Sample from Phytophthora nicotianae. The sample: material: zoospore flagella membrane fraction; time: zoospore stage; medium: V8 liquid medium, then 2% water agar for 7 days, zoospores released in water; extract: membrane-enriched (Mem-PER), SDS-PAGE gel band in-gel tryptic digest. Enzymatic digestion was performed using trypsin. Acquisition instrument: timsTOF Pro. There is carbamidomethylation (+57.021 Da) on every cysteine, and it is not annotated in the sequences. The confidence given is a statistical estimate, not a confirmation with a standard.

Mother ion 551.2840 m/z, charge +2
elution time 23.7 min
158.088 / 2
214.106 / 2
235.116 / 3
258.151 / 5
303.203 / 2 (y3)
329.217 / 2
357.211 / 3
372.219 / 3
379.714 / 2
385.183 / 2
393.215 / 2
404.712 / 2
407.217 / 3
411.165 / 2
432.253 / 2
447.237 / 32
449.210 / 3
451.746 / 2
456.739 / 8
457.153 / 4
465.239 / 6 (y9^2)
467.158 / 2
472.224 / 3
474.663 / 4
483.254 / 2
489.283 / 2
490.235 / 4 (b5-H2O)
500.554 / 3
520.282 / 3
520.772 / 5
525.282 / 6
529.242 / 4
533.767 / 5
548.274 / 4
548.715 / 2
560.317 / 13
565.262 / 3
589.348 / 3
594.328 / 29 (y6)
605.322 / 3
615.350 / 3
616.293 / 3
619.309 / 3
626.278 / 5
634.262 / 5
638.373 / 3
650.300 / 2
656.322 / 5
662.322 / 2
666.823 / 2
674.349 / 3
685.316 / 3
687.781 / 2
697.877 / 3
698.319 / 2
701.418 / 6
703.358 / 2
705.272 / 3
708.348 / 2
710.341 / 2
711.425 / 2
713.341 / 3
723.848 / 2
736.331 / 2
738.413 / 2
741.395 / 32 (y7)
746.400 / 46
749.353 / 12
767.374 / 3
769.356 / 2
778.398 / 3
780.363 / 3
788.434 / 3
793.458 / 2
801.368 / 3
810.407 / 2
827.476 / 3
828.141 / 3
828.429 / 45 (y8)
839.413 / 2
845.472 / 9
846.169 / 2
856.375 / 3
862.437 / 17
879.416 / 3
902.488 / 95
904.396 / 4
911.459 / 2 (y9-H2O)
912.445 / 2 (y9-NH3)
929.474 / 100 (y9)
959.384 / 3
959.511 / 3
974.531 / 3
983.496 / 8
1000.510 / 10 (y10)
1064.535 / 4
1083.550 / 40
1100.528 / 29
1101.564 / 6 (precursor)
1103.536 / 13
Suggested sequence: TATSFFGSVGK
Confidence: 99%
Modified residues: none; Calculated monoisotopic mass: 1100.5502 Da; Error: +2.9 ppm; Intensity explained: 31%; Cleavages seen: 6 of 10; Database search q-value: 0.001; Organism: Phytophthora nicotianae; Observed mass: 1100.553 Da